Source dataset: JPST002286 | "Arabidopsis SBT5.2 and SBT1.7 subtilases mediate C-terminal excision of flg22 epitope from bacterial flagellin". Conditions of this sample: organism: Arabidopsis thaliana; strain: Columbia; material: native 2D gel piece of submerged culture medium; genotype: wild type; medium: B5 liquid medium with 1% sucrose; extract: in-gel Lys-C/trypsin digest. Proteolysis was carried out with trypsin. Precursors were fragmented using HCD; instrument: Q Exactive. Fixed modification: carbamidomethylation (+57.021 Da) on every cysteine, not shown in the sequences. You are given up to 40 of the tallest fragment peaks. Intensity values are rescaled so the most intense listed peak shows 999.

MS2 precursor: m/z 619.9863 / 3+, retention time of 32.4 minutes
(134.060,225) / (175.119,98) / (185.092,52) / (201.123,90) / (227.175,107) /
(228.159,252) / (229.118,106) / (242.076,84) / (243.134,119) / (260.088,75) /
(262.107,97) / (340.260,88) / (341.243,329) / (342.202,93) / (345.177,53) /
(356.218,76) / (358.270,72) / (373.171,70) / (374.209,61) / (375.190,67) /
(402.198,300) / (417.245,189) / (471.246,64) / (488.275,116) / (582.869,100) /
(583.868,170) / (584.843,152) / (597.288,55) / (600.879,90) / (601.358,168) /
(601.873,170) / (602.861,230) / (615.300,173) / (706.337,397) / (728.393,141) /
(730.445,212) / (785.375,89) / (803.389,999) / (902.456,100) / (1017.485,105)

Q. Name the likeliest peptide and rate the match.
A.
- GSDIELILDVPSSDLER | near certain

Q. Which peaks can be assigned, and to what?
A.
175.12  y1
185.09  int PS
201.12  int DI-28
227.18  int LI
229.12  int DI
242.08  b3-18
243.13  int IE
260.09  b3
340.26  int LIL
342.20  int ILD
345.18  a4
356.22  int IEL
373.17  b4
402.20  y7^2
417.25  y3
471.25  int DIEL
597.29  b6-18
615.30  b6
706.34  y6
785.38  y7-18
803.39  y7
902.46  y8
1017.49  y9

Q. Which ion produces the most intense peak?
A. m/z 803.389 corresponds to y7, i.e. the last 7 residues (PSSDLER), charge 1+.